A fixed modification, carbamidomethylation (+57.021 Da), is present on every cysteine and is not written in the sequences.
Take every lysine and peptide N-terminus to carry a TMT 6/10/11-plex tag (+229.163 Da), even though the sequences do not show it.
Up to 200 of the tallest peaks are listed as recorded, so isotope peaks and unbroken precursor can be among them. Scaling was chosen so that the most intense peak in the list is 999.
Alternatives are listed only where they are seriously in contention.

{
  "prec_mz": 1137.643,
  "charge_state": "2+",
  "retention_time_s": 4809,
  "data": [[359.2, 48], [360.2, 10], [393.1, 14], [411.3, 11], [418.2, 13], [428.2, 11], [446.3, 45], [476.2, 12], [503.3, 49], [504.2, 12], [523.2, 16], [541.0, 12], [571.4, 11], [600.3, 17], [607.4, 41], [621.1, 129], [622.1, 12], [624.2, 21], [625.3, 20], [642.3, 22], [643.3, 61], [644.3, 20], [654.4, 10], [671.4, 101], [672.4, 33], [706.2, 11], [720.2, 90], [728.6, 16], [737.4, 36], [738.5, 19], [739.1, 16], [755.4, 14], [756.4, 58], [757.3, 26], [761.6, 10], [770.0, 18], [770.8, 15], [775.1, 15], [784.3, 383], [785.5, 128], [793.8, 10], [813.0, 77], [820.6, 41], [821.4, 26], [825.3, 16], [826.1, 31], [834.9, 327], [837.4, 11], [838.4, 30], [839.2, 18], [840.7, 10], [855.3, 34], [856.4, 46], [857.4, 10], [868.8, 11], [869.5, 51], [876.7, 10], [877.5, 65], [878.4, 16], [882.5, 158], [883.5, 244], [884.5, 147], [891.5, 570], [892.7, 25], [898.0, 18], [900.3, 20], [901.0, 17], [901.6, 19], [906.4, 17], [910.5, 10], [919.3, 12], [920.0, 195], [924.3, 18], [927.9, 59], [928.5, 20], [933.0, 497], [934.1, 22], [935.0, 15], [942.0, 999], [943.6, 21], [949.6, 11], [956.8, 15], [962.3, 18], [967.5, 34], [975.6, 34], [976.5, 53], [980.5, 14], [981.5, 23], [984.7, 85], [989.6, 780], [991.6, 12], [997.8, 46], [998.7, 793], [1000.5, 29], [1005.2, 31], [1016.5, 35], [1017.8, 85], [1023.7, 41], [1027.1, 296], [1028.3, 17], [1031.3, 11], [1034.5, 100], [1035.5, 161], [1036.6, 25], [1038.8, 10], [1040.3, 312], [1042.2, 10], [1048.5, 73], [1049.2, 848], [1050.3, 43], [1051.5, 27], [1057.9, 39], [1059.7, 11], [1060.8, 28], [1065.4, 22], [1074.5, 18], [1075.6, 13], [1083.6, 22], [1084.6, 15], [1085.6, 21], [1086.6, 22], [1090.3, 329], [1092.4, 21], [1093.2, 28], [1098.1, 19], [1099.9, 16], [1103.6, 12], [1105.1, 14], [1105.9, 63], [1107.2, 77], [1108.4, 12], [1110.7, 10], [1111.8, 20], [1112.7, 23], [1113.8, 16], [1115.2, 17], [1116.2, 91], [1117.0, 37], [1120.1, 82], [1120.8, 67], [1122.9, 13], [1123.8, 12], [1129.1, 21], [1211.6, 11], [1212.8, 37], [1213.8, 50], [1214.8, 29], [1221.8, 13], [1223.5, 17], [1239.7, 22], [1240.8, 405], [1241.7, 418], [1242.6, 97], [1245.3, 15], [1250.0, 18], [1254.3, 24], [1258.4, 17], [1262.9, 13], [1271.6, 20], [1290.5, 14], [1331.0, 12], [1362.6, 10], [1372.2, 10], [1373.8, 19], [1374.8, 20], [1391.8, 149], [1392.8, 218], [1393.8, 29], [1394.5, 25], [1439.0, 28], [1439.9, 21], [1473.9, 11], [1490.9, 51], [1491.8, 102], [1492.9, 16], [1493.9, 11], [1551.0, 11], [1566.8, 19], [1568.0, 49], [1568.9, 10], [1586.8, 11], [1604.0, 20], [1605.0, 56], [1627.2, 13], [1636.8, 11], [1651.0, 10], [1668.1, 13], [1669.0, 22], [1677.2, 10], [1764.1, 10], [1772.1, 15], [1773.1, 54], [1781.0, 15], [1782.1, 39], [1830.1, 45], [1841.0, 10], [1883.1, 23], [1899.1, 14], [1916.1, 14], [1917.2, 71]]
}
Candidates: {"ESGPALVKPTQTLTLTC": 0.99}
Elemental formula: C94[13C]8H174N22[15N]2O31S; Calculated monoisotopic mass: 2273.2707 Da; Matched intensity: 31%; Cleavages seen: 11 of 16; Cleavage: one end was not made by the enzyme
Fragment annotation:
942.0,b14^2
891.5,b13^2
1240.8,b8
784.3,b6
834.9,b12^2
883.5,b7
1391.8,y10
884.5,b7 13C
621.1,b8^2
785.5,b6 13C
671.4,b5
1034.5,y9
720.2,b10^2
756.4,a6
1490.9,y11
503.3,b3
359.2,b1
446.3,b2
607.4,y5
1212.8,a8
1016.5,y9-H2O
672.4,b5 13C
504.2,b3 13C
360.2,b1 13C

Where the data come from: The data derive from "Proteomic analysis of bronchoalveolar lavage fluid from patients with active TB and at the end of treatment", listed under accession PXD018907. Sampled organism(s): Homo sapiens. Sample conditions: material: bronchoalveolar lavage fluid supernatant; mixed groups: active TB pretreatment and end of treatment in one TMT set; extract: albumin and IgG depleted, C18 StageTip fractionated peptides; fraction: fraction 6. The sample was digested using trypsin. The mass spectrometer used was Orbitrap Fusion Lumos, with CID as the fragmentation method. Fragment masses are of low resolution, good to about 0.5 m/z.